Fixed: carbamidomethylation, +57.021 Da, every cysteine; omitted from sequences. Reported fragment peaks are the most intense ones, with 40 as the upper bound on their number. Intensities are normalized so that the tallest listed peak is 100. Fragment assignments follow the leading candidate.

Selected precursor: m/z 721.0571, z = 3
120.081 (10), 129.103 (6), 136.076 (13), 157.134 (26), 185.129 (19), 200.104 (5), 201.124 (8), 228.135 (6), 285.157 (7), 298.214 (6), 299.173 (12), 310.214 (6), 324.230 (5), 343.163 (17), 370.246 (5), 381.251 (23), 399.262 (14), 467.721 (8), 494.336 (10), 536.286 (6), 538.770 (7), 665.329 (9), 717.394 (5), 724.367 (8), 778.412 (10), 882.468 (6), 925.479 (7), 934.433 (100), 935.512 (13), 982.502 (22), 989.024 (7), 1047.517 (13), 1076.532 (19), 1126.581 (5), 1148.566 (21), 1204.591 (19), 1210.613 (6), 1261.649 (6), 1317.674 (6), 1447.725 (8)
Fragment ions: {"1076.532": "y9", "538.770": "y9 2+", "1204.591": "y11", "1317.674": "y12", "882.468": "y16 2+", "989.024": "y19 2+", "185.129": "b2", "299.173": "b4", "129.103": "y1-H2O", "157.134": "a2", "228.135": "int. GVA", "285.157": "int. AGGV", "136.076": "Imm-Y"}
Best hit: LAGGVAVLYIGAPSEVEMKEK
Confidence in the match: probable
PTMs: none
Formula: C97H161N23O30S
Calculated mass: 2160.1500 Da
Precursor mass error: -0.3 ppm
Bonds covered: 6 of 20
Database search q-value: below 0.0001
Stretches of unproven order: L1-A2, A6-Y9, G11-A12, P13-K21

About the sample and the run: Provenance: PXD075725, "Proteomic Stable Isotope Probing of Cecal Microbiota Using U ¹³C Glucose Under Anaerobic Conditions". Sample conditions: organism: mouse cecal microbiota; treatment: 100% U-13C glucose labelling; medium: deoxygenated M9 medium with 0.3 g/L sodium thioglycolate; setting: anaerobic incubation. enzyme=trypsin. The measurements used Orbitrap Fusion Lumos as the mass spectrometer and HCD for fragmentation.